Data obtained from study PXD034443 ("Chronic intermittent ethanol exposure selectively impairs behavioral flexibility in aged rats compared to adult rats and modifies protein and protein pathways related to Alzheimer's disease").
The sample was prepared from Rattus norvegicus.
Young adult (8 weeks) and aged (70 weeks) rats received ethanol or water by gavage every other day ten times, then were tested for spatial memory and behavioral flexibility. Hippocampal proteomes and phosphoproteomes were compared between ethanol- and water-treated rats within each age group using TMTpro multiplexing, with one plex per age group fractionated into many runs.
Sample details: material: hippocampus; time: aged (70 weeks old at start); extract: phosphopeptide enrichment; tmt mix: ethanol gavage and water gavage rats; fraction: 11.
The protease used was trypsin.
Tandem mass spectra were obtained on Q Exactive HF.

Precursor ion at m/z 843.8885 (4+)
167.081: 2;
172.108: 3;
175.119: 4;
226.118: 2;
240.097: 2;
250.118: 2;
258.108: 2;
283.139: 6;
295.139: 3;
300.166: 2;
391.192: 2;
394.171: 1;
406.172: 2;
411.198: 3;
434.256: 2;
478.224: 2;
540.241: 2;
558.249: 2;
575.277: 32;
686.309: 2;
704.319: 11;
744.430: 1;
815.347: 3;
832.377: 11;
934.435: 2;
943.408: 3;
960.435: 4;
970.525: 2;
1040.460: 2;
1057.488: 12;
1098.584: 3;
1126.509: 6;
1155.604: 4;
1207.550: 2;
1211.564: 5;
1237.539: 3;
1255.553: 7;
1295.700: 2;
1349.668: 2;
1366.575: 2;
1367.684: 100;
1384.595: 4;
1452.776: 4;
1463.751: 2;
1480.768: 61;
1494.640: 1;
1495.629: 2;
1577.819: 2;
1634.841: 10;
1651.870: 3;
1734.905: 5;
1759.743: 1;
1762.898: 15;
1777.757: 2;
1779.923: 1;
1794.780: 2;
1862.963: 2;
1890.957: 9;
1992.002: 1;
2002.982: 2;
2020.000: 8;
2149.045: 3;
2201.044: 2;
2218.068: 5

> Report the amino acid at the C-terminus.
R, that is, arginine.

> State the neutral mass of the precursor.
Neutral mass = 4 × (m/z − 1.00728) = 3371.525 Da.

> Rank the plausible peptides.
1) [+304.2071]-EGPRPEQGPDIPGQQEES[+79.9663]PQQEPSSER (0.99)

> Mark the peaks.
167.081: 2 n/a;
172.108: 3 n/a;
175.119: 4 y1;
226.118: 2 internal PQ;
240.097: 2 internal EQ-18;
250.118: 2 n/a;
258.108: 2 internal EQ;
283.139: 6 internal QGP;
295.139: 3 n/a;
300.166: 2 n/a;
391.192: 2 y3;
394.171: 1 n/a;
406.172: 2 n/a;
411.198: 3 internal PGQQ;
434.256: 2 b1;
478.224: 2 y4;
540.241: 2 internal PGQQE;
558.249: 2 y5-17;
575.277: 32 y5;
686.309: 2 y6-18;
704.319: 11 y6;
744.430: 1 b4;
815.347: 3 y7-17;
832.377: 11 y7;
934.435: 2 n/a;
943.408: 3 y8-17;
960.435: 4 y8;
970.525: 2 b6;
1040.460: 2 y9-17;
1057.488: 12 y9;
1098.584: 3 b7;
1126.509: 6 y10-98;
1155.604: 4 b8;
1207.550: 2 n/a;
1211.564: 5 n/a;
1237.539: 3 n/a;
1255.553: 7 y11-98;
1295.700: 2 n/a;
1349.668: 2 b10-18;
1366.575: 2 n/a;
1367.684: 100 b10;
1384.595: 4 y12-98;
1452.776: 4 a11;
1463.751: 2 b11-17;
1480.768: 61 b11;
1494.640: 1 n/a;
1495.629: 2 n/a;
1577.819: 2 b12;
1634.841: 10 b13;
1651.870: 3 n/a;
1734.905: 5 a14;
1759.743: 1 n/a;
1762.898: 15 b14;
1777.757: 2 n/a;
1779.923: 1 n/a;
1794.780: 2 y16-98;
1862.963: 2 a15;
1890.957: 9 b15;
1992.002: 1 a16;
2002.982: 2 b16-17;
2020.000: 8 b16;
2149.045: 3 b17;
2201.044: 2 n/a;
2218.068: 5 b18-98

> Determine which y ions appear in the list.
y1, y3, y4, y5, y6, y7, y8 and y9.

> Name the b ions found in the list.
b1, b4, b6, b7, b8, b10, b11, b12, b13, b14, b15, b16 and b17.